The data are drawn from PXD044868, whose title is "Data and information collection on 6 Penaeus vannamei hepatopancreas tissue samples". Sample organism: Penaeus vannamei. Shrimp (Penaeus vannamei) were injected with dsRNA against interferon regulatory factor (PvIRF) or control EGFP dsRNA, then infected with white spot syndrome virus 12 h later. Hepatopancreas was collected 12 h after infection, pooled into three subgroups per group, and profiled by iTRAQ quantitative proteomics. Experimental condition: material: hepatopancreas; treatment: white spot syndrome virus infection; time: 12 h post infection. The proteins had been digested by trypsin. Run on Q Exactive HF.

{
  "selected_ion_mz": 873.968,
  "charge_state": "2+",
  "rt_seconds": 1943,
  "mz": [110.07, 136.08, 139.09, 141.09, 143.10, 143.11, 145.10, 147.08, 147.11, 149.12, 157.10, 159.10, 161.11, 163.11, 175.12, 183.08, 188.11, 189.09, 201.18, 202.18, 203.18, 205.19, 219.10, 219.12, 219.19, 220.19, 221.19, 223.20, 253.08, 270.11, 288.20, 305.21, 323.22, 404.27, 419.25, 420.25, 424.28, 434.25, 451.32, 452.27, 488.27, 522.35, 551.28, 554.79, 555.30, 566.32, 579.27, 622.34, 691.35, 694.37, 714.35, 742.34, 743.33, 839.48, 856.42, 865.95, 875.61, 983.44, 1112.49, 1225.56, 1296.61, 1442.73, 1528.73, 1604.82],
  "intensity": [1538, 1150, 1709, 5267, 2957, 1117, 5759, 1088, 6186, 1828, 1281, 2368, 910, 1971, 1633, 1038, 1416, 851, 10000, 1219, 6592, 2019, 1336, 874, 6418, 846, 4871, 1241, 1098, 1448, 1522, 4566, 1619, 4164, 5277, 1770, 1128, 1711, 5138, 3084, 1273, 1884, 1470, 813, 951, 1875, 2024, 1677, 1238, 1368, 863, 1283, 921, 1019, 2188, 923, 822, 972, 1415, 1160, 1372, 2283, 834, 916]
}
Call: [iTRAQ8plex]-FNQC[Carbamidomethyl]EELAK[iTRAQ8plex]
Confidence in the match: high, 90%
Formula: C62[13C]14H123N19[15N]2O23S | Calculated mass: 1745.9232 Da | Share of listed intensity explained: 17% | Measured neutral mass: 1745.921 Da
Annotation: 305.21 is intact tag | 424.28 is a1 | 451.32 is y1 | 452.27 is b1 | 522.35 is y2 | 566.32 is b2 | 694.37 is b3 | 983.44 is b5 | 1112.49 is b6 | 1225.56 is b7 | 1296.61 is b8